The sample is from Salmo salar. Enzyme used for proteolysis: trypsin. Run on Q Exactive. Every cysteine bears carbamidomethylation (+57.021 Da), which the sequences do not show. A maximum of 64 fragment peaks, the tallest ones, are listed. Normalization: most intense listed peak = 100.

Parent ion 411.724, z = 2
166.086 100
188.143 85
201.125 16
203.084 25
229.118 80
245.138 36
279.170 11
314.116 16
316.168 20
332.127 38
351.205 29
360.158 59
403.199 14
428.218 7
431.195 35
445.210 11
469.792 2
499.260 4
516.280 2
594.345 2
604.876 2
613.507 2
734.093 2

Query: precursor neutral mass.
821.433 Da = 2 × (m/z − 1.00728).

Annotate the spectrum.
166.09: y1 +F, 279.17: y2 +L, 229.12: b2 +VE, 360.16: b3 +M, 431.20: b4 +A, 201.13: a2, 403.20: a4, 203.08: int MA, 314.12: int EMA-H2O, 316.17: int MAI, 332.13: int EMA, 445.21: int EMAI

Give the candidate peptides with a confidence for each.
{"VEMAILF": 0.98}

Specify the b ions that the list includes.
b2, b3 and b4.

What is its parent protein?
Complement C5 isoform X1 (c5, A0A1S3PRG9), residues 759 to 765.

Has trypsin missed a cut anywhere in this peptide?
The peptide contains none.

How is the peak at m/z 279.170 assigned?
m/z 279.170 = y2; the last 2 residues (LF), charge 1+.